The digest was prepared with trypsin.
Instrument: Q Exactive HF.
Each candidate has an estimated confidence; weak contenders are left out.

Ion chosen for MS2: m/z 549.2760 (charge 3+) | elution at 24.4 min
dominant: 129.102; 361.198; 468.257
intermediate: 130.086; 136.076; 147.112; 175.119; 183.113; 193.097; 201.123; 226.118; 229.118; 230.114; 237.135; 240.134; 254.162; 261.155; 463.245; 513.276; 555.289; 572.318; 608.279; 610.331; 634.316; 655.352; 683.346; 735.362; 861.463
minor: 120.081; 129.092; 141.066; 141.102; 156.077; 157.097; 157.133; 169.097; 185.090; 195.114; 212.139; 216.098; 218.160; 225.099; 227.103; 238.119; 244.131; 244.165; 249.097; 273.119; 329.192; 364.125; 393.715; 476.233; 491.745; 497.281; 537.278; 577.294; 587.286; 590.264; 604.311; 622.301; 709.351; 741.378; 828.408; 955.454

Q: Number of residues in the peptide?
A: Number of residues: 15.

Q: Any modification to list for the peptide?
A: No, none.

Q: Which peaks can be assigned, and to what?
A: 147.11: y1 | 261.16: y2 | 577.29: y5 | 634.32: y6 | 735.36: y7 | 709.35: y13^2 | 229.12: b2 | 129.10: y1-H2O | 130.09: y1-NH3 | 244.13: y2-NH3 | 201.12: a2

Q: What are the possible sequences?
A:
1. LDPRVDSQTGNTTNK	99%